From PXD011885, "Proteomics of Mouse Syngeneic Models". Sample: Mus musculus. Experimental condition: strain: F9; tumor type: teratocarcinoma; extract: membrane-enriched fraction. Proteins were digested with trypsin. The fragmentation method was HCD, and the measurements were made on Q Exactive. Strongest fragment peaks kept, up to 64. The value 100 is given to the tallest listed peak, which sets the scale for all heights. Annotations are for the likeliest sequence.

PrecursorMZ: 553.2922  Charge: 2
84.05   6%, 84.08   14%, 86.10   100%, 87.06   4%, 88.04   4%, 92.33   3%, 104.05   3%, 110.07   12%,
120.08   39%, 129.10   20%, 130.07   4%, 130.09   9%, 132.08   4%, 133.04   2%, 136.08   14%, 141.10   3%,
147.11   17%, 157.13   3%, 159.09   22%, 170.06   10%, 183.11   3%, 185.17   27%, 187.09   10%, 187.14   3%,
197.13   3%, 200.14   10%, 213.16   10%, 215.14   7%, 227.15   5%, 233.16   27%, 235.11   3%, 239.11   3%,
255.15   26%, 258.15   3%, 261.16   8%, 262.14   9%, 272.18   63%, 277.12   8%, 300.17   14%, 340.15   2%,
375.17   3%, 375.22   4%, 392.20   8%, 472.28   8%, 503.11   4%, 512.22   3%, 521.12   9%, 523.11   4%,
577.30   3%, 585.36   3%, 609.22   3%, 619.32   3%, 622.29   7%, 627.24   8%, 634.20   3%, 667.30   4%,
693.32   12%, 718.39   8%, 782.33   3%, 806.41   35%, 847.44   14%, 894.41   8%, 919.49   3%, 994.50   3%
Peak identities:
147.11  y1 +K
392.20  y3 +NM
622.29  y5 +TE
693.32  y6 +A
806.41  y7 +I
919.49  y8 +I
300.17  b2 +WI
129.10  y1-H2O
130.09  y1-NH3
375.17  y3-NH3
272.18  a2
84.05  imm(E-H2O)
84.08  imm(K-NH3)
86.10  imm(L/I)
87.06  imm(N)
104.05  imm(M)
159.09  imm(W)
Rank 1: WIIATENMK [0.99]
Precursor mass error: +5.5 ppm; Explained intensity: 49%; Source protein: Large ribosomal subunit protein uL2m (Mrpl2, Q9D773); Protein positions: 151-159; Precursor neutral mass: 1104.570 Da